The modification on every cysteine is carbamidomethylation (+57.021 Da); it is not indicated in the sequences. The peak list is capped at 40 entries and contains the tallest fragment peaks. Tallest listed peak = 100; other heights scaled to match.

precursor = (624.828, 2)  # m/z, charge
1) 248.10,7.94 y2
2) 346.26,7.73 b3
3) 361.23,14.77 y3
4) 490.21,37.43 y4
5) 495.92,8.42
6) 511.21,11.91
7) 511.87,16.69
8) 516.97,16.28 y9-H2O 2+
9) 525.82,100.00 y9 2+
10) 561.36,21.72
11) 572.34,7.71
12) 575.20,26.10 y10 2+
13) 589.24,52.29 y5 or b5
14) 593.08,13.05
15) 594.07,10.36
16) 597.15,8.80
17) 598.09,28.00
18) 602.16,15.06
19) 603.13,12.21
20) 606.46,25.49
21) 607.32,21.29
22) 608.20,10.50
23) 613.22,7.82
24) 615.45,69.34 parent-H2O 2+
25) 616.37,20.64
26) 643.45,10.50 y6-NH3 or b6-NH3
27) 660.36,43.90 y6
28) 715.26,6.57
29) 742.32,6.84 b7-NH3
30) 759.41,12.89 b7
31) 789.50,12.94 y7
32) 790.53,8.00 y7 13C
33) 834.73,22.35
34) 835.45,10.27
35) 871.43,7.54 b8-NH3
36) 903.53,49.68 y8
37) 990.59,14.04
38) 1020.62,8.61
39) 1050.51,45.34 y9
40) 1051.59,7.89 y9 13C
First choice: VVM(ox)NEAVELTK (prob. 99%)
Mods: oxidation on M3
Calculated monoisotopic mass: 1247.6431 Da
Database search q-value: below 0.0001
From protein: Transcription antitermination protein NusB (nusB, A6QH69)
Position in protein: 99-109
Species: Staphylococcus aureus
Measured neutral mass: 1247.641 Da
Order not fixed by the main ion series: A6-V7, T10-K11

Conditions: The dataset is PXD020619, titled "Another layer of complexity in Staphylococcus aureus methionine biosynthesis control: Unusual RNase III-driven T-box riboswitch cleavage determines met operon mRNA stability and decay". Species of origin: Staphylococcus aureus subsp. aureus str. Newman. Conditions of this sample: strain: Newman; material: cells; medium: chemically defined medium without methionine; treatment: methionine addition after methionine deprivation; dose: 10 mM methionine; time: 240 min after methionine addition; method: Orbitrap Elite, label-free. Proteins were proteolysed with trypsin. Fragmentation was carried out by CID. Low-resolution MS/MS; allow 0.5 m/z on fragment masses.